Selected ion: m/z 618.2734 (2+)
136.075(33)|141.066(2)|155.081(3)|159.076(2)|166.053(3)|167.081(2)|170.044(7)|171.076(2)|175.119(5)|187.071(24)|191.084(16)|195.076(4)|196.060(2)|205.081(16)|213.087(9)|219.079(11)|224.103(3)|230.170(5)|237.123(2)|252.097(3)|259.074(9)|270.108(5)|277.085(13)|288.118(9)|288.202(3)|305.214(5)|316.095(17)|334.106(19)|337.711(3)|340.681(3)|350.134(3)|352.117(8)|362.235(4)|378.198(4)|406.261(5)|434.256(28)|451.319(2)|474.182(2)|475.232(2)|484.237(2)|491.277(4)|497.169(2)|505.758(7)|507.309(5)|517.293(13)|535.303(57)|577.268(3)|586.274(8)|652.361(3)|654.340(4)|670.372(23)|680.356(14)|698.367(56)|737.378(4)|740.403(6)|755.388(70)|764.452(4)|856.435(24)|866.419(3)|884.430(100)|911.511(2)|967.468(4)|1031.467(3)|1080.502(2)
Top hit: [TMTpro]-ETYGEM[Oxidation]AD (confident, 99%)
Modified residues: a TMTpro tag on the N-terminus and oxidation on M6; Chemical formula: C45[13C]7H79N9[15N]2O21S; Calculated monoisotopic mass: 1234.5348 Da; Cleavages seen: 6 of 7; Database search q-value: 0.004; Protein match: Albumin (ALB, P02768); Residues: 106-113; Species: Homo sapiens; Order not fixed by the main ion series: A7-D8
Peaks accounted for:
| m/z | ion |
|---|---|
| 136.075 | imm Y |
| 187.071 | y2-18 |
| 191.084 | internal M[Oxidation]A-28 |
| 205.081 | y2 |
| 219.079 | internal M[Oxidation]A |
| 259.074 | internal EM[Oxidation]-18 |
| 277.085 | internal EM[Oxidation] |
| 288.118 | y3-64 |
| 305.214 | tag ion |
| 334.106 | y3-18 |
| 350.134 | internal YGE |
| 352.117 | y3 |
| 406.261 | a1 |
| 434.256 | b1 |
| 474.182 | y5-64 |
| 497.169 | internal YGEM[Oxidation] |
| 507.309 | a2 |
| 517.293 | b2-18 |
| 535.303 | b2 |
| 586.274 | parent-64^2+ |
| 670.372 | a3 |
| 680.356 | b3-18 |
| 698.367 | b3 |
| 737.378 | b4-18 |
| 755.388 | b4 |
| 856.435 | a5 |
| 866.419 | b5-18 |
| 884.430 | b5 |
| 967.468 | b6-64 |
| 1031.467 | b6 |

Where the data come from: The sample derives from Homo sapiens. Digestion enzyme: trypsin. Precursors were fragmented using HCD; instrument: Orbitrap Exploris 480.